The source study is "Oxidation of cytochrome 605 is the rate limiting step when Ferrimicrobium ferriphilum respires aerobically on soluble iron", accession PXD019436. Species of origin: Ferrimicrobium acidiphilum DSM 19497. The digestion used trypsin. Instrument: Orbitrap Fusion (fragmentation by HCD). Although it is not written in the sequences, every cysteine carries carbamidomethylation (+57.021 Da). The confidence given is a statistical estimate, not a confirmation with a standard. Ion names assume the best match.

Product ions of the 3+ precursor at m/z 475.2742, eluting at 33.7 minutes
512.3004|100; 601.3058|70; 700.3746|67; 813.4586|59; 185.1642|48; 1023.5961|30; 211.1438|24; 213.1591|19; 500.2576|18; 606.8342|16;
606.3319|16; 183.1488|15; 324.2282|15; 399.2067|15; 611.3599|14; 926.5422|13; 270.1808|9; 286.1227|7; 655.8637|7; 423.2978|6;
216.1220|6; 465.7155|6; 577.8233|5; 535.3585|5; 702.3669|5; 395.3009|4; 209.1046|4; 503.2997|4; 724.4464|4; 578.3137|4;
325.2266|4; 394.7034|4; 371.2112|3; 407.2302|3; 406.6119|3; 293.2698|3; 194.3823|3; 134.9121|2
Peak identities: 399.2067 [y3+], 500.2576 [y4+], 601.3058 [y5+], 700.3746 [y6+], 813.4586 [y7+], 407.2302 [y7++], 926.5422 [y8+], 1023.5961 [y9+], 512.3004 [y9++], 577.8233 [y10++], 606.3319 [y11++], 655.8637 [y12++], 213.1591 [b2+], 270.1808 [b3+], 611.3599 [b6+], 724.4464 [b7+], 503.2997 [y9-H2O++], 185.1642 [a2+], 183.1488 [PL-CO internal], 211.1438 [PL internal], 286.1227 [GMP internal], 324.2282 [PLL internal], 423.2978 [PLLV internal], 606.8342 [y11++ isotope]
Possible peptides:
  IVGMPLLVTTSHR (99%)
Calculated mass: 1422.8017 Da
Matched intensity: 91%
Bonds covered: 10 of 12
Organism: Ferrimicrobium acidiphilum
Termini: one end was not made by the enzyme